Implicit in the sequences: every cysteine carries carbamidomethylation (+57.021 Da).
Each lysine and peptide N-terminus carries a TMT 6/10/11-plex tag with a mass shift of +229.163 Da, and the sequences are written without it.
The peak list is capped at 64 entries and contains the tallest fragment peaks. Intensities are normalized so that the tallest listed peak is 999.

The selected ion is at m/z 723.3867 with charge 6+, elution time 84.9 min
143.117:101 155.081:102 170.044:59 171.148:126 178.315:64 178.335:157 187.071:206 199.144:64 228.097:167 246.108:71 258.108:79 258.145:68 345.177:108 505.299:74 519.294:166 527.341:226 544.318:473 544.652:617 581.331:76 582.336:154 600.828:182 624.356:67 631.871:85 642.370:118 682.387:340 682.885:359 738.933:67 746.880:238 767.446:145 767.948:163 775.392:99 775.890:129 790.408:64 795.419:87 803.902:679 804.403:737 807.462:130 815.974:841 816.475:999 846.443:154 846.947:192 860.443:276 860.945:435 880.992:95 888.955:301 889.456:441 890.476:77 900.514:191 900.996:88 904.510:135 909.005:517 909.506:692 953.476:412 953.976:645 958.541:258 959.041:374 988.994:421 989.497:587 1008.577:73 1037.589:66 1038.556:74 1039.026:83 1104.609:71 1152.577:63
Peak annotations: 527.341 [y4], 642.370 [y5], 582.336 [y10^2+], 631.871 [y11^2+], 738.933 [y13^2+], 767.446 [y14^2+], 815.974 [y15^2+], 544.318 [y15^3+], 909.005 [y17^2+], 958.541 [y18^2+], 1037.589 [b7], 519.294 [b7^2+], 600.828 [b8^2+], 746.880 [b10^2+], 775.392 [b11^2+], 803.902 [b12^2+], 860.443 [b13^2+], 888.955 [b14^2+], 953.476 [b15^2+], 988.994 [b16^2+], 807.462 [y15-17^2+], 155.081 [int(PG)], 171.148 [int(VV-28)], 187.071 [int(EG)], 199.144 [int(VV)], 228.097 [int(SSA-18)], 246.108 [int(SSA)], 258.108 [int(GEA)], 258.145 [int(AVS)], 345.177 [int(AVSS)], 544.652 [y15^3+ isotope], 767.948 [y14^2+ isotope], 775.890 [b11^2+ isotope], 804.403 [b12^2+ isotope], 816.475 [y15^2+ isotope], 860.945 [b13^2+ isotope], 889.456 [b14^2+ isotope], 909.506 [y17^2+ isotope], 953.976 [b15^2+ isotope], 959.041 [y18^2+ isotope], 989.497 [b16^2+ isotope]
Ranked matches:
* ILTVEDHYYEGGIGEAVSSAVVGEPGITVTHLAVN[Deamidated]RVPR [95%]
Elemental formula: C190[13C]4H309N50[15N]O61
Intensity explained: 82%
Cleavages seen: 18 of 38
Protein match: Transketolase (TKT, P29401)
Species: Homo sapiens
Neutral mass: 4334.277 Da

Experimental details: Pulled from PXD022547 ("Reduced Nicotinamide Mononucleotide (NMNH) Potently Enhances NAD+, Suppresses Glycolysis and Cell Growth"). The analysed material came from Homo sapiens. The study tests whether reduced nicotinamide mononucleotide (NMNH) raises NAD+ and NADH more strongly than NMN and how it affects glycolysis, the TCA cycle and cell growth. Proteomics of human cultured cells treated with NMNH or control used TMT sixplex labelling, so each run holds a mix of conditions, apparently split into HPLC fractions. Experimental condition: material: cultured cells. Enzymatic digestion was performed using trypsin. Which instrument and fragmentation? Orbitrap Fusion Lumos and HCD.